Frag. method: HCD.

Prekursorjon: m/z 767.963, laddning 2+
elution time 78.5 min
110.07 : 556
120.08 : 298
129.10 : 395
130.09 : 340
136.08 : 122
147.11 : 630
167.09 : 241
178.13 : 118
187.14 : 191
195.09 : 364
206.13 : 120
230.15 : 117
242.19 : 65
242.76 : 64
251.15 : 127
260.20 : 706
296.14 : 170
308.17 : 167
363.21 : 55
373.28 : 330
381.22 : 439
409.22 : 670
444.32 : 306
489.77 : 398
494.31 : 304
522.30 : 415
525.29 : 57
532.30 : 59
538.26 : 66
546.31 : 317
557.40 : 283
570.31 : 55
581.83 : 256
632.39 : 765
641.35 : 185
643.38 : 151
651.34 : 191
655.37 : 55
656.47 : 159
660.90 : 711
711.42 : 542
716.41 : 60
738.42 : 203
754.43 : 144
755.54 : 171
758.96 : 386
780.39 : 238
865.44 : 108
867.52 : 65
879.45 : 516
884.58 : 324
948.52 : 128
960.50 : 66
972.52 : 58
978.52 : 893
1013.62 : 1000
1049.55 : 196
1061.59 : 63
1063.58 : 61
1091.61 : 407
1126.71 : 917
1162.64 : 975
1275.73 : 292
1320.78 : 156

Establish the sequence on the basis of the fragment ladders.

The precursor at m/z 767.963, charge 2+, has a neutral mass of 1533.911 Da.

y ions read from the C-terminal end; the starting point is water plus a proton (19.018):
y1 147.11: +128.09 = K
y2 260.20: +113.09 = L/I
y3 373.28: +113.08 = L/I
y4 444.32: +71.04 = A
y5 557.40: +113.08 = L/I
y6 656.47: +99.07 = V
y7 755.54: +99.07 = V
y8 884.58: +129.04 = E
y9 1013.62: +129.04 = E
y10 1126.71: +113.09 = L/I
y12 1320.78: +194.07 = a gap, perhaps G + H
From the last y ion to the intact peptide (MH+): 214.14 = a gap, perhaps L/I + T

b ions in order from the N-terminus, measured from a proton (1.007):
b(n) 409.22: +408.21 = residues left unassigned
b(n) 522.30: +113.08 = L/I
b(n) 651.34: +129.04 = E
b(n) 780.39: +129.05 = E
b(n) 879.45: +99.06 = V
b(n) 978.52: +99.07 = V
b(n) 1091.61: +113.09 = L/I
b(n) 1162.64: +71.03 = A
b(n) 1275.73: +113.09 = L/I
Subtract the last b ion from the whole peptide (MH+, less water): 241.18 = a gap, perhaps K + L/I

Sequence with mass gaps: <gap 214.14><gap 194.07>LEEVVLALLK. Any L could be I.

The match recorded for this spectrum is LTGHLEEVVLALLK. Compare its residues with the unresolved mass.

Gap 214.14 -> LT (214.132)
Gap 194.07 -> GH (194.080)
The whole peptide comes to 1533.913 Da, against 1533.911 measured.

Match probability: 99%
Peak annotations: 110.07 immonium H | 129.10 y(1)-H2O | 130.09 y(1)-NH3 | 147.11 y(1) | 167.09 int(GH-CO) | 187.14 a(2) | 195.09 int(GH) | 242.19 y(2)-H2O | 251.15 int(HL) | 260.20 y(2) | 296.14 int(TGH) | 308.17 int(GHL) | 373.28 y(3) | 381.22 a(4) | 409.22 b(4) | 444.32 y(4) | 489.77 b(9)++ | 494.31 a(5) | 522.30 b(5) | 546.31 b(10)++ | 557.40 y(5) | 581.83 b(11)++ | 632.39 y(11)++ | 651.34 b(6) | 656.47 y(6) | 660.90 y(12)++ | 711.42 y(13)++ | 755.54 y(7) | 758.96 p-H2O++ | 780.39 b(7) | 879.45 b(8) | 884.58 y(8) | 960.50 b(9)-H2O | 978.52 b(9) | 1013.62 y(9) | 1091.61 b(10) | 1126.71 y(10) | 1162.64 b(11) | 1275.73 b(12) | 1320.78 y(12)